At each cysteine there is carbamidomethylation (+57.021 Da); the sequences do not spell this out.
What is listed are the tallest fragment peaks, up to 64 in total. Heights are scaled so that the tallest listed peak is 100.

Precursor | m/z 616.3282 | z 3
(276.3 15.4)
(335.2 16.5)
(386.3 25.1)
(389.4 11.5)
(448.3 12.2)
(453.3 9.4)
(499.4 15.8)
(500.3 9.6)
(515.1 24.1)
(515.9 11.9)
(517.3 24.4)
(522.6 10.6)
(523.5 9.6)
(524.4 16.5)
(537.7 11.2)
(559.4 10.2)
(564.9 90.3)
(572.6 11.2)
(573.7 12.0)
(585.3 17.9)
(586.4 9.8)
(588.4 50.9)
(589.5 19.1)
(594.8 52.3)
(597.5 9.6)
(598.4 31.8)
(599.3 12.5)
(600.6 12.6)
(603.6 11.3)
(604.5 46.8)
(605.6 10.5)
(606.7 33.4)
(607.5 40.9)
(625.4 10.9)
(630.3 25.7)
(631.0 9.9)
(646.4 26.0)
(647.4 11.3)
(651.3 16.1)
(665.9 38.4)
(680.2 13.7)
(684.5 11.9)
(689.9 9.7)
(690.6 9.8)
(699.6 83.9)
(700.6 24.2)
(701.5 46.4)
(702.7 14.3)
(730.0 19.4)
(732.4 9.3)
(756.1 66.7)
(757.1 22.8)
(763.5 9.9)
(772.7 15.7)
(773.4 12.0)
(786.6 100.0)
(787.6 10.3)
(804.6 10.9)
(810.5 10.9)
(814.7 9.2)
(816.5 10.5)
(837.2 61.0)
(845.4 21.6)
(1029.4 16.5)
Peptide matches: {"ISVM(ox)GGEQAASVLAQITR": 0.90}
Modifications: oxidation on M4
Molecular formula: C77H135N23O27S
Share of listed intensity explained: 39%
Bonds covered: 7 of 17
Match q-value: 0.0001
Precursor neutral mass: 1845.963 Da
Annotated peaks: y(2) (276.3), y(3) (389.4), y(4) (517.3), y(5) (588.4), y(6) (701.5), b(11)^2 (524.4), b(12)^2 (573.7), b(13)^2 (630.3), b(14)^2 (665.9), b(15)^2 (730.0), b(16)^2 (786.6), b(17)^2 (837.2), y(4)-H2O (499.4), y(6)-NH3 (684.5), b(12)-H2O^2 (564.9), y(10) or b(11)-H2O (1029.4), y(5) iso1 (589.5)

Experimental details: The sample comes from Magallana gigas. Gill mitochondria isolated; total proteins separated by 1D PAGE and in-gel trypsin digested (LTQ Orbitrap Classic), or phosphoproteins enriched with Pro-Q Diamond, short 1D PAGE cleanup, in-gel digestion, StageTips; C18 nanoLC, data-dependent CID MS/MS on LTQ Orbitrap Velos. Experimental condition: material: gill mitochondria; extract: phosphoprotein-enriched mitochondrial proteins. Protein digestion was performed with trypsin. Low-resolution MS/MS; allow 0.5 m/z on fragment masses.